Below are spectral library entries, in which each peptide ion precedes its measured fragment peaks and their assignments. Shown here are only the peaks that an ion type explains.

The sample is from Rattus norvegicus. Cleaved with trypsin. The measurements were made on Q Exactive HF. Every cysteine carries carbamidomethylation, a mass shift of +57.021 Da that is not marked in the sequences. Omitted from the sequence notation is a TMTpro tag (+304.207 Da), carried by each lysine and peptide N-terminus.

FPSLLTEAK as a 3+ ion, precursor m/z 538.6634
120.0807 [0.03] = imm. F
167.0815 [0.03] = int PS-18
185.0919 [0.03] = int PS
187.1440 [0.03] = int LT-28
197.1284 [0.08] = int LT-18
203.1025 [0.14] = int TE-28
213.0869 [0.03] = int TE-18
215.1390 [0.04] = int LT
226.1635 [0.03] = y1^2
231.0975 [0.11] = int TE
261.6818 [0.01] = y2^2
298.1763 [0.02] = int PSL
305.2144 [0.12] = tag ion
317.1955 [0.02] = y3-18^2
424.2874 [0.08] = a1
451.3196 [0.54] = y1
452.2826 [0.60] = b1
522.3569 [0.71] = y2
533.3247 [0.03] = y7^2
549.3357 [0.02] = b2
608.3722 [0.05] = a3
618.3569 [0.54] = b3-18
633.3895 [0.07] = y3-18
636.3675 [0.69] = b3
651.3995 [0.28] = y3
721.4566 [0.24] = a4
731.4409 [0.21] = b4-18
734.4369 [0.03] = y4-18
749.4514 [1.00] = b4
752.4471 [0.29] = y4
834.5419 [0.02] = a5
847.5227 [0.03] = y5-18
862.5356 [0.14] = b5
865.5311 [0.04] = y5
945.5724 [0.08] = b6-18
963.5834 [0.06] = b6
Est. probability: 0.99

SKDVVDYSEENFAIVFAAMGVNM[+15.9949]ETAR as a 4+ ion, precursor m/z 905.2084
120.0806 [0.34] = imm. F
136.0755 [0.03] = imm. Y
175.1187 [0.03] = y1
219.1126 [0.03] = int FA
219.1489 [0.02] = int VF-28
226.0820 [0.02] = int EN-18
234.1234 [0.02] = int NF-28
244.0925 [0.02] = int EN
246.1558 [0.02] = y2
247.1439 [0.02] = int VF
259.0945 [0.02] = int EE
262.1185 [0.02] = int NF
290.1497 [0.02] = int FAA
318.1811 [0.02] = int VFA
347.2036 [0.03] = y3
476.2462 [0.02] = y4
623.2809 [0.02] = y5
673.3268 [0.04] = y6-64
737.3246 [0.09] = y6
772.3945 [0.05] = y7-64
829.4161 [0.22] = y8-64
836.3928 [0.06] = y7
893.4141 [0.28] = y8
939.5747 [0.05] = b3
960.4565 [0.13] = y9-64
1024.4542 [0.14] = y9
1031.4937 [0.13] = y10-64
1038.6431 [0.08] = b4
1095.4911 [0.14] = y10
1102.5312 [0.06] = y11-64
1137.7119 [0.20] = b5
1166.5284 [0.09] = y11
1249.5996 [0.12] = y12-64
1252.7395 [0.32] = b6
1313.5975 [0.10] = y12
1348.6678 [0.05] = y13-64
1412.6663 [0.05] = y13
1415.8029 [0.38] = b7
1461.7496 [0.02] = y14-64
1484.8259 [0.12] = b8-18
1502.8347 [0.24] = b8
1603.8834 [0.02] = a9
1613.8666 [0.12] = b9-18
1631.8772 [0.35] = b9
1732.9250 [0.03] = a10
1742.9114 [0.03] = b10-18
1760.9194 [0.50] = b10
1846.9681 [0.05] = a11
1856.9464 [0.11] = b11-18
1874.9615 [0.98] = b11
1994.0365 [0.11] = a12
2004.0156 [0.11] = b12-18
2022.0312 [1.00] = b12
2065.0723 [0.02] = a13
2075.0444 [0.17] = b13-18
2093.0676 [0.94] = b13
2178.1594 [0.02] = a14
2188.1311 [0.02] = b14-18
2206.1592 [0.20] = b14
2305.2195 [0.06] = b15
Est. probability: 0.99